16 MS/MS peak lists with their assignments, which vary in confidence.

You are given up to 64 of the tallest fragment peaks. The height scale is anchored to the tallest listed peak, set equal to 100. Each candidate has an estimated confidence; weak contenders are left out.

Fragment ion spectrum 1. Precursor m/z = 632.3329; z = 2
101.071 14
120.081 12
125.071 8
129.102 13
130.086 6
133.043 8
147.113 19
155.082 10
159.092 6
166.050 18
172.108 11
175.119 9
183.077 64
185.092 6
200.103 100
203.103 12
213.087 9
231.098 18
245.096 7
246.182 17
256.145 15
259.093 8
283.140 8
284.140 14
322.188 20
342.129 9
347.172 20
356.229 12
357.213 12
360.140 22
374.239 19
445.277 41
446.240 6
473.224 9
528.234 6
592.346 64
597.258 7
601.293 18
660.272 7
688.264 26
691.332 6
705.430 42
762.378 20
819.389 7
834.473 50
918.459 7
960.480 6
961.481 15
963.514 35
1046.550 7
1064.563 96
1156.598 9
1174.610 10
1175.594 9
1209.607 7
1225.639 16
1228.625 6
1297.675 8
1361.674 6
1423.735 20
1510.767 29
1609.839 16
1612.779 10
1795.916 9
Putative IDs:
1. AQTEEIFAQVK, high, 99%
Bonds covered: 9 of 10 | Protein: Apolipoprotein C-I (XELAEV_18040787mg, A0A974CAB9) | Location: 60-70 | Taxon: Xenopus laevis | Residues whose order the peaks leave open: A1-Q2
Explained peaks: y1 (147.113) | y2 (246.182) | y3 (374.239) | y4 (445.277) | y5 (592.346) | y6 (705.430) | y7 (834.473) | y8 (963.514) | y9 (1064.563) | b2 (200.103) | b7 (819.389) | y1-18 (129.102) | y1-17 (130.086) | y3-18 (356.229) | y3-17 (357.213) | y9-18 (1046.550) | y10-18 (1174.610) | y10-17 (1175.594) | b2-17 (183.077) | b3-18 (283.140) | a2 (172.108) | int(TE-28) (203.103) | int(TE-18) (213.087) | int(TE) (231.098) | int(EE) (259.093) | int(TEE-18) (342.129) | int(FAQ) (347.172) | int(TEE) (360.140) | int(FAQV) (446.240) | int(TEEI) (473.224) | imm(Q) (101.071) | imm(F) (120.081)

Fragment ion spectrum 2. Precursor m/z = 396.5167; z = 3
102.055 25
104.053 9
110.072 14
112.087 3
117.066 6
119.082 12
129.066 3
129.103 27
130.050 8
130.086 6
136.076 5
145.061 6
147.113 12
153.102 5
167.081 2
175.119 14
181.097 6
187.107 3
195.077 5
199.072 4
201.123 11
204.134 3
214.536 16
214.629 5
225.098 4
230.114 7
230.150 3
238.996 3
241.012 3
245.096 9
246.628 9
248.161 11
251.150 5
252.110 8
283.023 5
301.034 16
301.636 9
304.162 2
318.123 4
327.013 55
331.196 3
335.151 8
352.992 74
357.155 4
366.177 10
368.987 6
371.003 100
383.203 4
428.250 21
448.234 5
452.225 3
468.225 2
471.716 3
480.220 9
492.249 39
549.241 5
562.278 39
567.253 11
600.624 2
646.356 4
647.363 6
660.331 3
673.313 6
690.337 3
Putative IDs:
1. DLHNSEPM(ox)TK, high, 99%
Bonds covered: 6 of 9 | Residues whose order the peaks leave open: D1-H3, P7-M8
Explained peaks: y1 (147.113) | y2 (248.161) | y4 (492.249) | y4^2 (246.628) | b3 (366.177) | b4 (480.220) | b5 (567.253) | y1-18 (129.103) | y1-17 (130.086) | y2-18 (230.150) | y3-64 (331.196) | y4-64 (428.250) | y4-64^2 (214.629) | b5-18 (549.241) | a2 (201.123) | a4 (452.225) | imm(E) (102.055) | imm(M) (104.053) | imm(H) (110.072)

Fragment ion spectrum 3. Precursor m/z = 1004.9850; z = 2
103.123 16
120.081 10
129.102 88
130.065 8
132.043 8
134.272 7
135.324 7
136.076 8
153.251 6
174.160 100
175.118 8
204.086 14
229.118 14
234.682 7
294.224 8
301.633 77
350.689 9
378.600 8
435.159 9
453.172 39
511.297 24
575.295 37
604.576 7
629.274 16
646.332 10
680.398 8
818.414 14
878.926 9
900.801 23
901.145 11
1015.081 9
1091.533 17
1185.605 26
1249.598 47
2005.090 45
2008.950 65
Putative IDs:
1. DITDTTIGTSWTAAPGM(ox)VR, fairly high, 90%
Bonds covered: 7 of 18 | Residues whose order the peaks leave open: D1-I2, T3-I7, G8-T9, S10-W11, T12-A13, P15-V18
Explained peaks: y1 (175.118) | y5 (575.295) | y6 (646.332) | y8 (818.414) | y10 (1091.533) | y12 (1249.598) | b2 (229.118) | y5-64 (511.297) | y12-64 (1185.605) | b6-18 (629.274) | precursor (2008.950)

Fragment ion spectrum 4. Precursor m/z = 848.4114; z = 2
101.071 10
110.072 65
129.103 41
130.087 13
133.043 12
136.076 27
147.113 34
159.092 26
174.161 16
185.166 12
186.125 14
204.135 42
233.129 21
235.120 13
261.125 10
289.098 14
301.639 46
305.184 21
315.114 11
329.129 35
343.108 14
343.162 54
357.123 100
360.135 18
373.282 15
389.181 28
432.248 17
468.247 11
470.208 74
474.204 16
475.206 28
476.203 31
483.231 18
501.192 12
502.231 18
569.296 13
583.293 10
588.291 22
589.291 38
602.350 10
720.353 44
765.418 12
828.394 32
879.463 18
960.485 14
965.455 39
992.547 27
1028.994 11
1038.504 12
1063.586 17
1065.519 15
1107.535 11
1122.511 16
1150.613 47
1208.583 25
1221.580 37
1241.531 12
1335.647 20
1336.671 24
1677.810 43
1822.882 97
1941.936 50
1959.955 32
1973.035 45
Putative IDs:
1. QC(cam)AWSALNYGIDLGK, high, 99%
Bonds covered: 11 of 14 | Residues whose order the peaks leave open: Q1-C2, G10-I11, D12-L13
Explained peaks: y1 (147.113) | y2 (204.135) | y4 (432.248) | y6 (602.350) | y7 (765.418) | y8 (879.463) | y9 (992.547) | y10 (1063.586) | y11 (1150.613) | b2 (289.098) | b3 (360.135) | y1-18 (129.103) | y1-17 (130.087) | y2-18 (186.125) | b3-17 (343.108) | a1 (101.071) | imm(C(cam)) (133.043) | imm(Y) (136.076) | imm(W) (159.092)

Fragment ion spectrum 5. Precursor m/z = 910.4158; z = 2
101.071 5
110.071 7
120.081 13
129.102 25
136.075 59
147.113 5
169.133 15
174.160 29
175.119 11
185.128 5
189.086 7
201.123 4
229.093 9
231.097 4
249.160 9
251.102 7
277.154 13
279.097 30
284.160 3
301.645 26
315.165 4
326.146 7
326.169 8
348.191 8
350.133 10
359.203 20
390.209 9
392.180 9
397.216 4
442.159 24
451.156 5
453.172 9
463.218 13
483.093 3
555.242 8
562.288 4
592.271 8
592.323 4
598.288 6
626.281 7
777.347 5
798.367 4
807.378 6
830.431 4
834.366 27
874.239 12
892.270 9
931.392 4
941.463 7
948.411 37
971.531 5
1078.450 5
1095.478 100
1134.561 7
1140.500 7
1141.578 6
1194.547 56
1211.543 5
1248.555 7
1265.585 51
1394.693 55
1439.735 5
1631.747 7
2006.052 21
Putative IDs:
1. YDYLAVFNGGQSDNTR, high, 99%
Bonds covered: 11 of 15 | Residues whose order the peaks leave open: Y1-D2, G10-Q11, S12-D13, N14-T15
Explained peaks: y1 (175.119) | y3 (390.209) | y5 (592.271) | y7 (777.347) | y8 (834.366) | y9 (948.411) | y10 (1095.478) | y11 (1194.547) | y12 (1265.585) | b2 (279.097) | b3 (442.159) | b4 (555.242) | b5 (626.281) | y9-17 (931.392) | y10-17 (1078.450) | y12-17 (1248.555) | b11-17 (1211.543) | a2 (251.102) | a5 (598.288) | int(LA) (185.128) | int(NGG) (229.093) | int(YL-28) (249.160) | int(YL) (277.154) | int(YLA) (348.191) | int(DYL) (392.180) | int(DYLA) (463.218) | imm(Q) (101.071) | imm(F) (120.081) | imm(Y) (136.075)

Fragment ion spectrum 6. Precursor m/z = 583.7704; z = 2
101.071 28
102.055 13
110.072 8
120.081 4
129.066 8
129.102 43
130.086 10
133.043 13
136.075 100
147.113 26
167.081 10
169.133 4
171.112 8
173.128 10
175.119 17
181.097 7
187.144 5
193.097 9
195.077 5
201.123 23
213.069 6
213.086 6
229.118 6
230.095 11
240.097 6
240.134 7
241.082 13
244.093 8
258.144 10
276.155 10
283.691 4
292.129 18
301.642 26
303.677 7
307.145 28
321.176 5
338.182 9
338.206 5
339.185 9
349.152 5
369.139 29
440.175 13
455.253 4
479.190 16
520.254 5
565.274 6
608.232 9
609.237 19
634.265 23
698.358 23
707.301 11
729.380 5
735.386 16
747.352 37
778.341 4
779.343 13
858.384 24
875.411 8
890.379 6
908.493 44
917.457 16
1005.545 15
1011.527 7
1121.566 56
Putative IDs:
1. AGYQLNEDEK, high, 99%
Bonds covered: 6 of 9 | Residues whose order the peaks leave open: A1-G2, N6-D8
Explained peaks: y1 (147.113) | y2 (276.155) | y5 (634.265) | y6 (747.352) | y7 (875.411) | b2 (129.066) | b3 (292.129) | y1-18 (129.102) | y1-17 (130.086) | y2-18 (258.144) | y7-17 (858.384) | a2 (101.071) | int(GYQ) (349.152) | imm(E) (102.055) | imm(Y) (136.075)

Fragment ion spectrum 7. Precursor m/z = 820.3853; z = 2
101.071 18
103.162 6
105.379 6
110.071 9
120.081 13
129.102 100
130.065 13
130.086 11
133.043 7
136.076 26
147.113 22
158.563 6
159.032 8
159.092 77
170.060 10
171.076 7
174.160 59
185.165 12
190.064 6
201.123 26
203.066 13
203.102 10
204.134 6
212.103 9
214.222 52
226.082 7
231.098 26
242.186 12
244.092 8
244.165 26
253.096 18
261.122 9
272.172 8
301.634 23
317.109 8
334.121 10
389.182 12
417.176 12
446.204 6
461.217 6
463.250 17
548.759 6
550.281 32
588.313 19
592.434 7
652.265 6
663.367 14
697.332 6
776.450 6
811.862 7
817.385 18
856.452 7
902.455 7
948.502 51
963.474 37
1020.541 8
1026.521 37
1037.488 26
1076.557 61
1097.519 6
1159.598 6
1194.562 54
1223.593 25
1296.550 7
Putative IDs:
1. TEWM(ox)GAGDLLSSTQK, high, 99%
Bonds covered: 9 of 14 | Protein: Amyloid beta precursor like protein 1 L homeolog precursor (aplp1.L, Q52KN8) | Location: 472-486 | Taxon: Xenopus laevis | Residues whose order the peaks leave open: T1-E2, G5-A6, G7-D8, S12-Q14
Explained peaks: y1 (147.113) | y4 (463.250) | y5 (550.281) | y6 (663.367) | y7 (776.450) | y9 (948.502) | y11 (1076.557) | y12 (1223.593) | b2 (231.098) | b3 (417.176) | y1-18 (129.102) | y1-17 (130.086) | y12-64 (1159.598) | a2 (203.102) | a3 (389.182) | int(AGD) (244.092) | imm(Q) (101.071) | imm(W) (159.092)

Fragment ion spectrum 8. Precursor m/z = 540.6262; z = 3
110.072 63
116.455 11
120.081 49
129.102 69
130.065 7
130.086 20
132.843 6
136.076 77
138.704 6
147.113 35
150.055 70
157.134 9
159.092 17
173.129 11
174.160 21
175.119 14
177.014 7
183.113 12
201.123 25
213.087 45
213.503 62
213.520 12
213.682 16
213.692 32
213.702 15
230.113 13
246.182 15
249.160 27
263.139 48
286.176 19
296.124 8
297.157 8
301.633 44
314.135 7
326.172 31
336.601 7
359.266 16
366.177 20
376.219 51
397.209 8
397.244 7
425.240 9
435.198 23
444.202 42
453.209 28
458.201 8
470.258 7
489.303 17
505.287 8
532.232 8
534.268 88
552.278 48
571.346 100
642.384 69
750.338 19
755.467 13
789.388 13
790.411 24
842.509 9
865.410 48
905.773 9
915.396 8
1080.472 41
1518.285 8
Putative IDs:
1. DLHSVPTDIAPDIVK, high, 99%
Bonds covered: 9 of 14 | Protein: Leucine-rich repeat-containing protein 17 (lrrc17.L, A0A974HSY3) | Location: 248-262 | Taxon: Xenopus laevis | Residues whose order the peaks leave open: D1-H3, P6-D8, P11-D12
Explained peaks: y1 (147.113) | y2 (246.182) | y3 (359.266) | y5 (571.346) | y5^2 (286.176) | y6 (642.384) | y7 (755.467) | b3 (366.177) | b4 (453.209) | b5 (552.278) | b8 (865.410) | y1-18 (129.102) | y1-17 (130.086) | b4-18 (435.198) | b5-18 (534.268) | a2 (201.123) | int(PTD-18) (296.124) | int(PTD) (314.135) | int(PDI) (326.172) | int(DIAP) (397.209) | int(PDIV) (425.240) | imm(H) (110.072)

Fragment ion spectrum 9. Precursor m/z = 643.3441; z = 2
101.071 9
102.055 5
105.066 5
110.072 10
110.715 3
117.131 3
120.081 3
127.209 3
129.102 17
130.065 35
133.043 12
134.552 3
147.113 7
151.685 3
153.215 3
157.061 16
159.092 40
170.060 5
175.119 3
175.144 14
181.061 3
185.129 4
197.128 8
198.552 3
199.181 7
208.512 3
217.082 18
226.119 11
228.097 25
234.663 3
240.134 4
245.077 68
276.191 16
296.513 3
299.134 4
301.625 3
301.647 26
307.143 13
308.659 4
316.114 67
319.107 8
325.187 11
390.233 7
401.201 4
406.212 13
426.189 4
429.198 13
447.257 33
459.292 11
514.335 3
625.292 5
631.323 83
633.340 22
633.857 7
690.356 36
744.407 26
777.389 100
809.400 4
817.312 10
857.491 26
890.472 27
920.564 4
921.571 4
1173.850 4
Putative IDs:
1. DEAIILPQVC(cam)K, high, 99%
Bonds covered: 8 of 10 | Protein: Pentraxin family member (LOC108699321, A0A1L8FBB8) | Location: 213-223 | Taxon: Xenopus laevis | Residues whose order the peaks leave open: D1-E2, P7-Q8
Explained peaks: y1 (147.113) | y2 (307.143) | y3 (406.212) | y5 (631.323) | y6 (744.407) | y7 (857.491) | b2 (245.077) | b3 (316.114) | b4 (429.198) | y1-18 (129.102) | a2 (217.082) | a4 (401.201) | int(PQV) (325.187) | imm(Q) (101.071) | imm(E) (102.055) | imm(C(cam)) (133.043)

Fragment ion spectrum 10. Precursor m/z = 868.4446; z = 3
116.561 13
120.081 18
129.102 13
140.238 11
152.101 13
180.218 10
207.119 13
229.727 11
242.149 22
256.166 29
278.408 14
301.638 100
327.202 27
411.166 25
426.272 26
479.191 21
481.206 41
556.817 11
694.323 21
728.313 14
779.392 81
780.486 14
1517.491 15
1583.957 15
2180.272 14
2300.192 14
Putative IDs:
1. ALAAVLLQALNSDGEEQTPSTFAEK, low, 60%
Explained peaks: y7 (779.392) | b3 (256.166) | b4 (327.202) | b5 (426.272) | y1-18 (129.102) | int(AAV) (242.149) | imm(F) (120.081)

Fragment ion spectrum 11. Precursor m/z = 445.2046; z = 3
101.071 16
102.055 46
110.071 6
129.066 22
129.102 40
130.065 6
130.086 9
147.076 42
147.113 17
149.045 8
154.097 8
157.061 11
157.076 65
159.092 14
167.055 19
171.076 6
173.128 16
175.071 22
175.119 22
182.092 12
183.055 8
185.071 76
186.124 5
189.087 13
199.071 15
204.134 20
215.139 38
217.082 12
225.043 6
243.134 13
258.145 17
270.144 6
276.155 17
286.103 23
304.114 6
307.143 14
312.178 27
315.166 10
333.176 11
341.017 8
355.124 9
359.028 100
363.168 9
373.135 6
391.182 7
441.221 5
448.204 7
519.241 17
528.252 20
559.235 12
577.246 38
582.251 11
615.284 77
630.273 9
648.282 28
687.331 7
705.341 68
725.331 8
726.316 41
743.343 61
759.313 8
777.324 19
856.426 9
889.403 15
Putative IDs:
1. SSESSIQSSEHR, high, 99%
Bonds covered: 9 of 11 | Residues whose order the peaks leave open: none
Explained peaks: y1 (175.119) | y2 (312.178) | y3 (441.221) | y4 (528.252) | y5 (615.284) | y6 (743.343) | y7 (856.426) | b2 (175.071) | b3 (304.114) | y6-18 (725.331) | y6-17 (726.316) | y6-18^2 (363.168) | b2-18 (157.061) | b3-18 (286.103) | b4-18 (373.135) | a2 (147.076) | imm(Q) (101.071) | imm(E) (102.055) | imm(H) (110.071)

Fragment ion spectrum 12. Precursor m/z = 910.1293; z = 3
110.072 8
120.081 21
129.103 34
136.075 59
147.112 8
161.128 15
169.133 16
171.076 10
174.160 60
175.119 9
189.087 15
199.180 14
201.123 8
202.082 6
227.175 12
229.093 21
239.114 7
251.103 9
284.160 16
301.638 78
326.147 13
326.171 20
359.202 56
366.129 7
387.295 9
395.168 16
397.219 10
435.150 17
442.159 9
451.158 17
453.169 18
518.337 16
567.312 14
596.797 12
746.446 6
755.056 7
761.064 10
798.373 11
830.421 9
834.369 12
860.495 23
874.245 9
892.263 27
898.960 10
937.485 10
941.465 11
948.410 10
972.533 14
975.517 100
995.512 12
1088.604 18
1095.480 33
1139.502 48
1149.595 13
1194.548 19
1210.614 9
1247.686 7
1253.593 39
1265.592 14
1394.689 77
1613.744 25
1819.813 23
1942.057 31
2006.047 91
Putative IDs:
1. TSLNSGYPIDLQQGISLGQM(ox)HLPSR, low, 60%
Explained peaks: y1 (175.119) | y3 (359.202) | y8 (941.465) | y18 (2006.047) | b2 (189.087) | y12-64 (1247.686) | y18-64 (1942.057) | b2-18 (171.076) | b3-18 (284.160) | imm(H) (110.072) | imm(Y) (136.075)

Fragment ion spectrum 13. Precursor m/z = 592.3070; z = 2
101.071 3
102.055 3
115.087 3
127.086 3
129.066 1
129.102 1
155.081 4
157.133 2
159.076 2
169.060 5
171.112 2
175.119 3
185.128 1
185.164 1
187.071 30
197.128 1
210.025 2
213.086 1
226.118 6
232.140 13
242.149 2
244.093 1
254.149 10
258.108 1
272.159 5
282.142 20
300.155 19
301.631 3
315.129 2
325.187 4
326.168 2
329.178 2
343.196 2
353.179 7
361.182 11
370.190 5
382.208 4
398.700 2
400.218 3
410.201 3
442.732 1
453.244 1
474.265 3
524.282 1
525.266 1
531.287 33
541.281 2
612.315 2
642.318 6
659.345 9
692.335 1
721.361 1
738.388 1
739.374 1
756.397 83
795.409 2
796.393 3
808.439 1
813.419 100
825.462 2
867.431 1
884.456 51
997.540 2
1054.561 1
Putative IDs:
1. EGLAGPQGIEGR, high, 99%
Bonds covered: 11 of 11 | Protein: Collagen type I alpha 2 L homeolog isoform X1 (col1a2.L, A0A1L8FVR5) | Location: 460-471 | Taxon: Xenopus laevis | Residues whose order the peaks leave open: none
Explained peaks: y1 (175.119) | y2 (232.140) | y3 (361.182) | y4 (474.265) | y5 (531.287) | y6 (659.345) | y7 (756.397) | y8 (813.419) | y9 (884.456) | y9^2 (442.732) | y10 (997.540) | y11 (1054.561) | b2 (187.071) | b3 (300.155) | b6 (525.266) | y6-17 (642.318) | y7-18 (738.388) | y7-17 (739.374) | y7-17^2 (370.190) | y8-18 (795.409) | y8-17 (796.393) | y8-17^2 (398.700) | y9-17 (867.431) | b2-18 (169.060) | b3-18 (282.142) | b4-18 (353.179) | b5-18 (410.201) | b8-18 (692.335) | a1 (102.055) | a2 (159.076) | a3 (272.159) | int(GP-28) (127.086) | int(AG) (129.066) | int(GP) (155.081) | int(LA-28) (157.133) | int(GL) (171.112) | int(LA) (185.128) | int(PQ) (226.118) | int(GLA) (242.149) | imm(Q) (101.071)

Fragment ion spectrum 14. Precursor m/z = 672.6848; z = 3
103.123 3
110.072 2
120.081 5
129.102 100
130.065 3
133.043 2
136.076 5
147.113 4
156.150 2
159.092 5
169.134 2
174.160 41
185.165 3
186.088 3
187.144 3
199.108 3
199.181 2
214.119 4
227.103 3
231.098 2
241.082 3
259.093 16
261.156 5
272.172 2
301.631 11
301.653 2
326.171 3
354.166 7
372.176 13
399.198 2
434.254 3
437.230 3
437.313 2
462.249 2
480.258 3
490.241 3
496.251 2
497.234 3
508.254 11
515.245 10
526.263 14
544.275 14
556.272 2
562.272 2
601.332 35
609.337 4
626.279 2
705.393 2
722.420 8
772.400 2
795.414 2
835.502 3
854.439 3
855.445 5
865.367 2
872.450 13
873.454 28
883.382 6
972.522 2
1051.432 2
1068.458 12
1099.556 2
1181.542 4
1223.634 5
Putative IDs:
1. VNANPIIIIGQEQDSYGGK, fairly high, 90%
Bonds covered: 11 of 18 | Protein: Pentraxin family member (LOC108699321, A0A1L8FBB8) | Location: 144-162 | Taxon: Xenopus laevis | Residues whose order the peaks leave open: V1-N2, A3-N4, G10-Q11, E12-Q13, D14-Y16
Explained peaks: y1 (147.113) | y3 (261.156) | y6 (626.279) | y8 (883.382) | y10 (1068.458) | y11 (1181.542) | b2 (214.119) | b4 (399.198) | b5 (496.251) | b6 (609.337) | b7 (722.420) | b8 (835.502) | y1-18 (129.102) | y8-18 (865.367) | y10-17 (1051.432) | b7-17 (705.393) | imm(Y) (136.076)

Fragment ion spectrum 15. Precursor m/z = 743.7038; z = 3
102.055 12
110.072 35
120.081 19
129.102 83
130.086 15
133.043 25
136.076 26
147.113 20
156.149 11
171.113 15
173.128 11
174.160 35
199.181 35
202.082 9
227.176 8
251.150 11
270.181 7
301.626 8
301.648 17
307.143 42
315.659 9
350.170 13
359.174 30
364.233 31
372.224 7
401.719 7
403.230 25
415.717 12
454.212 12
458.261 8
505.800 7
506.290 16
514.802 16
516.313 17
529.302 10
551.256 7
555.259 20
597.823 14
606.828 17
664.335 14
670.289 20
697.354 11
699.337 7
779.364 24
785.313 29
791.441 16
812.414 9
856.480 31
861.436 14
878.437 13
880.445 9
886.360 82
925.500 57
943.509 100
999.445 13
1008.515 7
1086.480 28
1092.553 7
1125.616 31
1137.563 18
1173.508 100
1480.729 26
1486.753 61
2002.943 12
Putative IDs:
1. ILHLQHNSISSITDDTFC(cam)K, high, 99%
Bonds covered: 14 of 18 | Protein: Mimecan (ogn.S, Q66KZ5) | Location: 231-249 | Taxon: Xenopus laevis | Residues whose order the peaks leave open: L4-N7
Explained peaks: y1 (147.113) | y2 (307.143) | y3 (454.212) | y4 (555.259) | y5 (670.289) | y6 (785.313) | y7 (886.360) | y8 (999.445) | y9 (1086.480) | y10 (1173.508) | y17 (2002.943) | b2 (227.176) | b3 (364.233) | b7 (856.480) | b8 (943.509) | y1-18 (129.102) | y1-17 (130.086) | b8-18 (925.500) | b10-18 (1125.616) | b11-18^2 (606.828) | a2 (199.181) | int(NS) (202.082) | int(LH) (251.150) | imm(H) (110.072) | imm(F) (120.081) | imm(C(cam)) (133.043)

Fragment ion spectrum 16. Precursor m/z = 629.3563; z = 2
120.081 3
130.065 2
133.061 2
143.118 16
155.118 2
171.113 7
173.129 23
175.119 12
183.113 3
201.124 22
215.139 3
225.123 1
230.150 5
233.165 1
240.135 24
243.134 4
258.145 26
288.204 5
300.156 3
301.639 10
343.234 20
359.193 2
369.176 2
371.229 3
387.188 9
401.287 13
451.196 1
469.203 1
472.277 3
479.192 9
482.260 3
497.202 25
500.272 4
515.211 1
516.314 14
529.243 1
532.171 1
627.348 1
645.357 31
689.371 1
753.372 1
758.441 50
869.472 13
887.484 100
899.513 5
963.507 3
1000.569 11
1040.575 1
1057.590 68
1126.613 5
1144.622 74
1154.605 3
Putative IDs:
1. ISGIELEDLLR, high, 99%
Bonds covered: 10 of 10 | Residues whose order the peaks leave open: none
Explained peaks: y1 (175.119) | y2 (288.204) | y3 (401.287) | y4 (516.314) | y5 (645.357) | y6 (758.441) | y7 (887.484) | y8 (1000.569) | y9 (1057.590) | y10 (1144.622) | b2 (201.124) | b3 (258.145) | b4 (371.229) | b5 (500.272) | y5-18 (627.348) | y7-18 (869.472) | y10-18 (1126.613) | b2-18 (183.113) | b3-18 (240.135) | b5-18 (482.260) | a2 (173.129) | a3 (230.150) | a4 (343.234) | a5 (472.277) | int(GI-28) (143.118) | int(GI) (171.113) | int(IE-28) (215.139) | int(IE-18) (225.123) | int(IE) (243.134) | int(GIE) (300.156) | int(SGIE) (387.188)

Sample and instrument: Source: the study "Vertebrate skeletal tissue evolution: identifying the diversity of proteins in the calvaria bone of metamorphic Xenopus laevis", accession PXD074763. Sample source (organism): Xenopus laevis. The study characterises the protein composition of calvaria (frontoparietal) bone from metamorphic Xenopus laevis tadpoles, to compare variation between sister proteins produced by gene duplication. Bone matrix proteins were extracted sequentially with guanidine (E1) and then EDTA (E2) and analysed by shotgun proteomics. The proteins were cleaved with trypsin. Analysis was carried out on Q Exactive HF-X. Processing: isotope clusters collapsed and converted to charge 1; other peaks left as measured.